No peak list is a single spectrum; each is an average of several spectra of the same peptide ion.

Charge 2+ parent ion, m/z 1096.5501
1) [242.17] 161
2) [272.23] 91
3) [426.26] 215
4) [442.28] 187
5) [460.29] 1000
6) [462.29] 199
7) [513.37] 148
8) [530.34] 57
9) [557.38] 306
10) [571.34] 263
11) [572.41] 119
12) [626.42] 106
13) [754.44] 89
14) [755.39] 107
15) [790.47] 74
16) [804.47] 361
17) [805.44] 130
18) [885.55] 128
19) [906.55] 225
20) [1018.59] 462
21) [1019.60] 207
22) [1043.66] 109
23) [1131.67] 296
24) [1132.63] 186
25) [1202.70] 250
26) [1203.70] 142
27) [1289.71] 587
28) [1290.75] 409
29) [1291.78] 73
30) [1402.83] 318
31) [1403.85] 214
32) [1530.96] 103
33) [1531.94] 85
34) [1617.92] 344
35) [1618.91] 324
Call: SDTGTISQLSALLTSEQPESK
P(correct): 99%
Modified residues: none
Formula: C91H154N24O38
Explained intensity: 84%
Order not shown by the fragments: S1-T5, L13-T14, S15-Q17, P18-K21
Peaks accounted for: y4-H2O at 442.28, y4 at 460.29, b5 at 462.29, b6-H2O at 557.38, y5-NH3 at 571.34, y5-NH3+i at 572.41, b8 at 790.47, y7 at 804.47, y7+i at 805.44, b9-H2O at 885.55, y9 at 1018.59, y9+i at 1019.60, b11-H2O at 1043.66, y10 at 1131.67, y10+i at 1132.63, y11 at 1202.70, y11+i at 1203.70, y12 at 1289.71, y12+i at 1290.75, y13 at 1402.83, y13+i at 1403.85, y14 at 1530.96, y14+i at 1531.94, y15 at 1617.92, y15+i at 1618.91

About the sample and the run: The sample was taken from Zea mays. The peptide ions were fragmented by HCD. Fragment m/z values are accurate only to about 0.5.